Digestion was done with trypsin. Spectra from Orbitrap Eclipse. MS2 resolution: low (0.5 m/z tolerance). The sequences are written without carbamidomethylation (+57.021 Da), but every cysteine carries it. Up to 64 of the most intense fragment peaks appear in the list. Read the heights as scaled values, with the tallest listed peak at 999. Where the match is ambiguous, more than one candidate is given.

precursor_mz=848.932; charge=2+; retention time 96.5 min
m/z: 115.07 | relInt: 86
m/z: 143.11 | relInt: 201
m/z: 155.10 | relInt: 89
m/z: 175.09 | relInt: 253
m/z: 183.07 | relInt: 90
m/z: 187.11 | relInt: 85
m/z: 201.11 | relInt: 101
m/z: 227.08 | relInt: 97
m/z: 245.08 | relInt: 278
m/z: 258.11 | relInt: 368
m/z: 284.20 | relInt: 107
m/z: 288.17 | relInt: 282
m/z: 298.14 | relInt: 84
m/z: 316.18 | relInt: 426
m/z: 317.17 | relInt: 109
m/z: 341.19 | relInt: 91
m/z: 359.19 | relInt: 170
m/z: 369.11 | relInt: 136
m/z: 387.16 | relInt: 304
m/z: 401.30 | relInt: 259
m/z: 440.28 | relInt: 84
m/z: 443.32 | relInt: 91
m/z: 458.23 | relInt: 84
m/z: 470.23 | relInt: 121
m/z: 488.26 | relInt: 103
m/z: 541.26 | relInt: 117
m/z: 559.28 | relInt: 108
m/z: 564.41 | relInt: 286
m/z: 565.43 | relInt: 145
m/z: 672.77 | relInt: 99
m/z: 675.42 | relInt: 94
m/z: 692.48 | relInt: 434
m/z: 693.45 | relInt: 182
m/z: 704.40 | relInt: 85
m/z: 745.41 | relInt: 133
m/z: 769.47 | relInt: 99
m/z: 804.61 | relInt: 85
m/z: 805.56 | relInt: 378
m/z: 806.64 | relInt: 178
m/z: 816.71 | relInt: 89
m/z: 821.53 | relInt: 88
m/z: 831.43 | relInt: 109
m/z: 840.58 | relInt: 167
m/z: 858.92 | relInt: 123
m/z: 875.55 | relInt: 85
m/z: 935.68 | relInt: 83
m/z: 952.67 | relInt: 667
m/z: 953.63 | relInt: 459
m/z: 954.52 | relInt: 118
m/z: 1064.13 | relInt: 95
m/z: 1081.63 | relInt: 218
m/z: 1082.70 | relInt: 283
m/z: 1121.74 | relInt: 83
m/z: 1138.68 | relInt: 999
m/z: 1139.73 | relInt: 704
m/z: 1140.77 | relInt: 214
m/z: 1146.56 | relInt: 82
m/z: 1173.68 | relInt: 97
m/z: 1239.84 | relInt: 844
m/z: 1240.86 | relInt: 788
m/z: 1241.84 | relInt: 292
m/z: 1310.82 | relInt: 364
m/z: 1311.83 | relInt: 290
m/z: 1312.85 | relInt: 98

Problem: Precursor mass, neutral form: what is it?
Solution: The m/z less the proton mass (1.00728), all multiplied by 2, is 1695.849 Da.

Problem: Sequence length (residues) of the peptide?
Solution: The peptide has 15 residues.

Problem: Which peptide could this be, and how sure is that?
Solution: AADEATGEFLQYILR
Confidence: 0.99
Alternatives: nothing close

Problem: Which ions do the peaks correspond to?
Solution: 1138.68 is y9, 1239.84 is y10, 1240.86 is y10 M+1, 1139.73 is y9 M+1, 952.67 is y7, 953.63 is y7 M+1, 692.48 is y5, 805.56 is y6, 258.11 is b3, 1310.82 is y11, 387.16 is b4, 1311.83 is y11 M+1, 564.41 is y4, 288.17 is y2, 401.30 is y3, 175.09 is y1, 1081.63 is y8, 143.11 is b2, 693.45 is y5 M+1, 806.64 is y6 M+1, 359.19 is a4, 369.11 is b4-18, 745.41 is b8, 541.26 is b6-18, 559.28 is b6, 675.42 is y5-17, 115.07 is a2, 458.23 is b5, 440.28 is b5-18

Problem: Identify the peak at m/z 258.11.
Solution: The ion observed at m/z 258.11 is b3. It represents the first 3 residues (AAD), charge 1+.

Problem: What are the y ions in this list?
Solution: y1, y2, y3, y4, y5, y6, y7, y8, y9, y10 and y11.

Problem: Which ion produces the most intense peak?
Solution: At m/z 1138.68 the ion is y9, which denotes the last 9 residues (GEFLQYILR), charge 1+.